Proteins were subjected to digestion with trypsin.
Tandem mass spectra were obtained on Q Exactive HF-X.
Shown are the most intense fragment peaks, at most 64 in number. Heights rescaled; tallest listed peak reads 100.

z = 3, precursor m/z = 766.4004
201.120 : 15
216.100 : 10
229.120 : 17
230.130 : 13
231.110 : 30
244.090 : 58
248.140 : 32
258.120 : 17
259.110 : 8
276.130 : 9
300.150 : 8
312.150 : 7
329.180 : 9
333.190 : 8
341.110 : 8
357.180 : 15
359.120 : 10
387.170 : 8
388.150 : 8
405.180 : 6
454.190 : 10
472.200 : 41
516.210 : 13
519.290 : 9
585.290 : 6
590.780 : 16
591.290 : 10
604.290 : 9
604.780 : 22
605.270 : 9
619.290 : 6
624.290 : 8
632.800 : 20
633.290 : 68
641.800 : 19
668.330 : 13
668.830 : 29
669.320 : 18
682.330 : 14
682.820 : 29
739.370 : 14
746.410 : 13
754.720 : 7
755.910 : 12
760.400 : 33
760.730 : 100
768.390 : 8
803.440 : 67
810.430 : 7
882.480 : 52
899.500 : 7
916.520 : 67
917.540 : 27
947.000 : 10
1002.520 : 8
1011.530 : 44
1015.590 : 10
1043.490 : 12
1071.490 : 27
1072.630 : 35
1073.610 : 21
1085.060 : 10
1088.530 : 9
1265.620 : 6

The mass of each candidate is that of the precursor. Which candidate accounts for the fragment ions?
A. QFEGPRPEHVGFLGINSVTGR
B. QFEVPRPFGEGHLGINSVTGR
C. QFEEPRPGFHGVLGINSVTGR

Answer: C

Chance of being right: 99%
Ions assigned:
- p-NH3 3+, 760.730
- b11-NH3 2+, 633.290
- y9, 916.520
- y8, 803.440
- y17 2+, 882.480
- y19 2+, 1011.530
- y11, 1072.630
- p-H2O 3+, 760.400
- a2, 248.140
- b12-NH3 2+, 682.820
- b9-NH3, 1071.490
- b10-NH3 2+, 604.780
- b11-H2O 2+, 632.800
- b11 2+, 641.800
- b2-H2O, 258.120
- b12-H2O 2+, 682.330
- b13-NH3 2+, 739.370
- b4-H2O, 516.210
- y7, 746.410
- y15 2+, 755.910
- y20 2+, 1085.060
- y10, 1015.590
- y18 2+, 947.000
- b2, 276.130
- b9, 1088.530
- b10-H2O 2+, 604.290
- y5, 519.290
- y3, 333.190
- b3-H2O, 387.170
- y19-H2O 2+, 1002.520
- b2-NH3, 259.110
- b3-NH3, 388.150
- y9-NH3, 899.500
- b3, 405.180